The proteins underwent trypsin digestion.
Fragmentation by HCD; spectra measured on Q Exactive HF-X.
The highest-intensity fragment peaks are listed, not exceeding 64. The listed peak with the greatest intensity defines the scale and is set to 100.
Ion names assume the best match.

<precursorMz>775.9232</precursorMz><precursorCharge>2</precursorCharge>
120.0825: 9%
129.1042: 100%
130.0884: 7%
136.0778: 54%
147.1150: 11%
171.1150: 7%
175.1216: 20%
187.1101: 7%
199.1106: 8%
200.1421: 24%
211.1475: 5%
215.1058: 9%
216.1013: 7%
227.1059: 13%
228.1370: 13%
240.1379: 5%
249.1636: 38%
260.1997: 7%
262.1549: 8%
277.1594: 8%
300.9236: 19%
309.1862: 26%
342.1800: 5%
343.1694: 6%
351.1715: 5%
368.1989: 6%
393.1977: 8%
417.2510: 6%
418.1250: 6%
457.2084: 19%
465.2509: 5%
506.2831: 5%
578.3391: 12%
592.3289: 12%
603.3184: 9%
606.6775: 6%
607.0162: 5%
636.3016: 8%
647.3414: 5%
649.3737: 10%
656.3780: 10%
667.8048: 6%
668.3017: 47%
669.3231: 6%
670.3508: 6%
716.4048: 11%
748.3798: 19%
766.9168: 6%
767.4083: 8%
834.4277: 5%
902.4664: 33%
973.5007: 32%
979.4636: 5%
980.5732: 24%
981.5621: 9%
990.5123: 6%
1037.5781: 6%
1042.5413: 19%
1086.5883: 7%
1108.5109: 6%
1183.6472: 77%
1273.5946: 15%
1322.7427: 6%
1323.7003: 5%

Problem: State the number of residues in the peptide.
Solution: The peptide has 14 residues.

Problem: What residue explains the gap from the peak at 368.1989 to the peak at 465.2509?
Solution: Delta = 97.0520; match: proline (P) (residue mass 97.0528).

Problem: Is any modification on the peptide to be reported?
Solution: Yes. Modification(s): cyclisation to pyroglutamate on the N-terminus.

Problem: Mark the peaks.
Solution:
y1+: 175.1216
b3-NH3+: 351.1715
b3+: 368.1989
y3+: 417.2510
b4+: 465.2509
b5+: 578.3391
y11++: 592.3289
y5+: 603.3184
b6+: 649.3737
y12++: 656.3780
y6+: 716.4048
precursor-H2O++: 766.9168
precursor-NH3++: 767.4083
y8+: 902.4664
y9+: 973.5007
y10+: 1086.5883
y11+: 1183.6472

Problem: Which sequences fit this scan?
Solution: (pyro)-QQKPLAGELGEIER
How sure: confident, 99%
Competing matches: none

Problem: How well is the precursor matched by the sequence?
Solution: Against the calculated m/z of 775.9123, the error is +14.1 ppm.